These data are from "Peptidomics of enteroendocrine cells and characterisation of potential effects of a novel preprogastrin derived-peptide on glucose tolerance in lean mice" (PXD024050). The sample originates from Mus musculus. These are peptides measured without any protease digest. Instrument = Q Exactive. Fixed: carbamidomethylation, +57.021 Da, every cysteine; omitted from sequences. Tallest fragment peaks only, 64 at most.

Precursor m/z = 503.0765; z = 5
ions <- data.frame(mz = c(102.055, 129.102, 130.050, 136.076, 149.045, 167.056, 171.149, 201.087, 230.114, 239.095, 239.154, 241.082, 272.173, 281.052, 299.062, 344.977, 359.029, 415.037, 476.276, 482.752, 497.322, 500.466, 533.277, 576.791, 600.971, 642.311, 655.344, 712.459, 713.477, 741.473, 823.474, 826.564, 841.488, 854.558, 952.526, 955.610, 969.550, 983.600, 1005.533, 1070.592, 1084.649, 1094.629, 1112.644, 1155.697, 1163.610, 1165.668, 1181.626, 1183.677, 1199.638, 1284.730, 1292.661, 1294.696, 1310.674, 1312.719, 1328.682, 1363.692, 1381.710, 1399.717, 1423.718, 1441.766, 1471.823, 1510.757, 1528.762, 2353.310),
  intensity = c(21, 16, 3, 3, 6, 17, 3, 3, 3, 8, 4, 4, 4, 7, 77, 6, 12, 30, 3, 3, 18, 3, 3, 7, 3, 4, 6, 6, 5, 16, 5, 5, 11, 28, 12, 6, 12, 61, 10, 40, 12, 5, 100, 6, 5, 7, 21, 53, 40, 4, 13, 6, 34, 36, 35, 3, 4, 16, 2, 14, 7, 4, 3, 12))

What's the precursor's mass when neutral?
Mass (neutral) 2510.346 Da, computed as (m/z − 1.00728) × 5.

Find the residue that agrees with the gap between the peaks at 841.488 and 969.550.
gap=128.062; residue=glutamine (Q); residue mass=128.059

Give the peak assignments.
y2 +PR (272.173); y4 +PK (497.322); y7 +ESK (841.488); y8 +Q (969.550); y9 +T (1070.592); y10 +E (1199.638); y11 +E (1328.682); y12 +A (1399.717); y13 +E (1528.762); b6 (741.473); b7 +I (854.558); b8 +E (983.600); b9 +E (1112.644); b10 +A (1183.677); b11 +E (1312.719); b12 +E (1441.766); y7-18 (823.474); y8-17 (952.526); y8-18^2 (476.276); y10-18 (1181.626); y11-18 (1310.674); y12-18 (1381.710); y13-18 (1510.757); b9-18 (1094.629); b10-18 (1165.668); a6 (713.477); a7 (826.564); a8 (955.610); a9 (1084.649); a11 (1284.730); EA internal (201.087); TQ internal (230.114); E immonium (102.055)

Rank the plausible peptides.
RRLTTIIEEAEETQESKPKPR (0.99)

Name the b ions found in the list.
b6, b7, b8, b9, b10, b11 and b12.